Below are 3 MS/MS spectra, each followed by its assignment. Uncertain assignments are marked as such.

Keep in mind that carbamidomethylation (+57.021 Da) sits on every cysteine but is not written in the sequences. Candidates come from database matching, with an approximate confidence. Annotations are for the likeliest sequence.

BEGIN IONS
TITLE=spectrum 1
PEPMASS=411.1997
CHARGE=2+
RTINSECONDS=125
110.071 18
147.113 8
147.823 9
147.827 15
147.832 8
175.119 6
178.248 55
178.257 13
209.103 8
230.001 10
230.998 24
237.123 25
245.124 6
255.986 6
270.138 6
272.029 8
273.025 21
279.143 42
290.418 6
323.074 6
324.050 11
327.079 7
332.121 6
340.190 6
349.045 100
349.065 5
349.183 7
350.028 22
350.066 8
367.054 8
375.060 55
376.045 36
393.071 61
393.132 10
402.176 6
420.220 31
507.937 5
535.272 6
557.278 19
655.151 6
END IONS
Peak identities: 175.12: y1; 349.18: y3; 420.22: y4; 557.28: y5; 279.14: y5^2+; 402.18: b3; 245.12: y2-NH3; 270.14: y5-H2O^2+; 237.12: a2; 110.07: Imm-H
Leading candidate: TYHASSR
Confidence in the match: 95%
Precursor mass error: +2.5 ppm
Observed mass: 820.385 Da
Specificity: one end was not made by the enzyme

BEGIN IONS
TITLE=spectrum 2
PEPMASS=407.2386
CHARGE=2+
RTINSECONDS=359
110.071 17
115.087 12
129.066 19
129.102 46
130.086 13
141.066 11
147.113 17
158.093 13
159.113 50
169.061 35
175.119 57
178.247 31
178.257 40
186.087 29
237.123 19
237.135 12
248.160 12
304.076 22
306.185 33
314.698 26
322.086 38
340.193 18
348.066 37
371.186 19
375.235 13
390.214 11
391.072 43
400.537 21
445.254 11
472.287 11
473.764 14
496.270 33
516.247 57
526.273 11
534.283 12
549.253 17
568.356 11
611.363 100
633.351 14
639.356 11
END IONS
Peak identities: 175.12: y1; 375.24: y3; 526.27: b5; 639.36: b6; 158.09: y1-NH3; 611.36: a6
Leading candidate: QPGRSLR
Confidence in the match: 35%
Observed mass: 812.463 Da

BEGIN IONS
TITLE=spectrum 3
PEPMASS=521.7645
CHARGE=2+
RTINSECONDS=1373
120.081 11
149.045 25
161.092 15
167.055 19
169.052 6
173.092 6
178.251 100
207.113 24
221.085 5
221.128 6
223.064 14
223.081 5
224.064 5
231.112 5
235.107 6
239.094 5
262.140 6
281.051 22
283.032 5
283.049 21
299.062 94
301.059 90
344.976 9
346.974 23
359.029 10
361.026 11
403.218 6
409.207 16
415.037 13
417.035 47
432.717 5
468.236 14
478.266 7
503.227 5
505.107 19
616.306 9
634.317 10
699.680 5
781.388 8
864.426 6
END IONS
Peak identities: 161.09: y2; 262.14: y3; 409.21: y4; 235.11: b2; 634.32: b6; 781.39: b7; 503.23: b5-H2O; 616.31: b6-H2O; 864.43: b8-H2O; 207.11: a2; 120.08: Imm-F
Leading candidate: SFQTGLFTAA
Confidence in the match: 85%
Precursor mass error: +1.3 ppm
Observed mass: 1041.514 Da
Specificity: one end was not made by the enzyme

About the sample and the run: The sample comes from Homo sapiens. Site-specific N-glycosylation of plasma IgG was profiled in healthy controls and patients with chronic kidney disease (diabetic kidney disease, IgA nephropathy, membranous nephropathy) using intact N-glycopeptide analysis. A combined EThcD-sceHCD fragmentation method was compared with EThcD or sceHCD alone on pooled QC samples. The proteins had been digested by trypsin. Instrument: Orbitrap Fusion Lumos (fragmentation by HCD).